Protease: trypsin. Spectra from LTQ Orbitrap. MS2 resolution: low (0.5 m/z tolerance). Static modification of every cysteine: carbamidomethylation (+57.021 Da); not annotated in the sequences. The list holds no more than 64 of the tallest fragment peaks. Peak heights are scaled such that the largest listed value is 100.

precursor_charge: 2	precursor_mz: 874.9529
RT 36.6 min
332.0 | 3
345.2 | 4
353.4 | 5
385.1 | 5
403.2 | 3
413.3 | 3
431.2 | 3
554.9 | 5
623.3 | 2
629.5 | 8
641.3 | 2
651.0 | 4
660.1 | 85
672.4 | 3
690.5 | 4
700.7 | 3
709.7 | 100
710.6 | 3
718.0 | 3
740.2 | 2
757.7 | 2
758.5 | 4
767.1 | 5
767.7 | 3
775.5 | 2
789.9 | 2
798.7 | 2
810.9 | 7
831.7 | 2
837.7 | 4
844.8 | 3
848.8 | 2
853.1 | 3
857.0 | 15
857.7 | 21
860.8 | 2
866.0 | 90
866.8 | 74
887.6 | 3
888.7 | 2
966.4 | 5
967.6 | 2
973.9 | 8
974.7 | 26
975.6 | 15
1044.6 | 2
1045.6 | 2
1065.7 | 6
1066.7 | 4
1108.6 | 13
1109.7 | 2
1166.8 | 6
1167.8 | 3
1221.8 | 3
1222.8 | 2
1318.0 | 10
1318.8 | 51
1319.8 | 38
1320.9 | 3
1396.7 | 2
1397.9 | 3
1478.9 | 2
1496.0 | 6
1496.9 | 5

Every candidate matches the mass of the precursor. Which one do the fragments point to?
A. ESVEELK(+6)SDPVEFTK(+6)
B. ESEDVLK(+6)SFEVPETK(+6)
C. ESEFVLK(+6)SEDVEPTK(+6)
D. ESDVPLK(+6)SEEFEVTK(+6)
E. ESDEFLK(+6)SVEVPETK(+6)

D fits best.

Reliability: confident
Marked peaks: {"y3": 353.4, "y5": 629.5, "y7": 887.6, "y8": 974.7, "y9": 1108.6, "y9^2": 554.9, "y10": 1221.8, "y11": 1318.8, "y11^2": 660.1, "y12^2": 709.7, "y13^2": 767.1, "b4": 431.2, "b6": 641.3, "b7": 775.5, "b12": 1396.7, "b13": 1496.0, "b4-H2O": 413.3, "b6-H2O": 623.3, "b13-NH3": 1478.9, "a4": 403.2, "precursor-H2O^2": 866.0, "y7 iso1": 888.7, "y8 iso1": 975.6, "y9 iso1": 1109.7, "y10 iso1": 1222.8, "y11 iso1": 1319.8, "b13 iso1": 1496.9}